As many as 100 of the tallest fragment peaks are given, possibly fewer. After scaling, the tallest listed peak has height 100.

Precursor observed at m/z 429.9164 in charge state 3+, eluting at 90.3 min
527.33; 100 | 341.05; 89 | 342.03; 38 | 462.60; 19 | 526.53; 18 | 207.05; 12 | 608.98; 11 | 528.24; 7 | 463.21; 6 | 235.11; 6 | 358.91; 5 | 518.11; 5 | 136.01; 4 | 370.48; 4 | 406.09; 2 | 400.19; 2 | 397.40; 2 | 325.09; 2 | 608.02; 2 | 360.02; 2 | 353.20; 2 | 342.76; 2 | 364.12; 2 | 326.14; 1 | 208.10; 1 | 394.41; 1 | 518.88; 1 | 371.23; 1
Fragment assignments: 462.60 y7^2 | 527.33 y8^2 +E | 608.98 y9^2 +Y | 235.11 b2 +AY | 207.05 a2 | 136.01 imm Y
Candidates:
1) AYELALYLR[Label:13C(6)15N(4)]R[Label:13C(6)15N(4)] [confident]
Elemental formula: C47[13C]12H94N8[15N]8O15
Mass error: +1.8 ppm
Explained intensity: 44%
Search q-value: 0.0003
Source protein: Isoform IIb of Profilin-2 (PFN2, P35080-2)
Position in protein: 128-137
Order not shown by the fragments: L4-R10

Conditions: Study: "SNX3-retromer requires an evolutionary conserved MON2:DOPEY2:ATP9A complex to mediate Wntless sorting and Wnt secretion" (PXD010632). In terms of species, the sample is from Homo sapiens. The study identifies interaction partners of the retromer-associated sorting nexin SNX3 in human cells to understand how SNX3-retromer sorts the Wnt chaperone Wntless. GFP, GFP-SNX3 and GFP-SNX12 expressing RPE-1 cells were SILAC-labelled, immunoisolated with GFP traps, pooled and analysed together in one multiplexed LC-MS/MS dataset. The sample was digested using trypsin. Data were collected with CID fragmentation on LTQ Orbitrap Velos. Expect fragment mass errors of up to 0.5 m/z.